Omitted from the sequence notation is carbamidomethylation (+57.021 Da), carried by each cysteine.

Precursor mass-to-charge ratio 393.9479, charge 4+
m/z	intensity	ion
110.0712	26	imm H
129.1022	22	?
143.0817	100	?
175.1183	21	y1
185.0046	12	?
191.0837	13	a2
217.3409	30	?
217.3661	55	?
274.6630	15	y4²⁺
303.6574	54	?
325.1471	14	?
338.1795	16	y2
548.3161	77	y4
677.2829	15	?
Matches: {"SMQGSHFHLPIYR": "90%"}
Mods: none
Error: -2.7 ppm
Matched intensity: 36%
Protein's organism: Streptococcus mutans
Order not fixed by the main ion series: S1-L9, P10-I11

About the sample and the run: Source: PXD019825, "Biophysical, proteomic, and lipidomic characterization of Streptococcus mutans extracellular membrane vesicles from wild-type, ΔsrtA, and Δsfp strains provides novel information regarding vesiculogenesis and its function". Sample origin: Streptococcus mutans serotype C. Streptococcus mutans wild type and deletion mutants of sortase A and the 4'-phosphopantetheinyl transferase Sfp were compared. These runs are the proteomes of cytoplasmic membrane preparations from each strain. The design tests how the gene deletions change the membrane proteome. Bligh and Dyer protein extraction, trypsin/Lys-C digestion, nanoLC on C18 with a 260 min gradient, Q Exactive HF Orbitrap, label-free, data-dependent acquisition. Sample details: material: cytoplasmic membrane; medium: Terleckyj defined medium; genotype: wild type. The sample was digested using trypsin. Recorded on Q Exactive HF.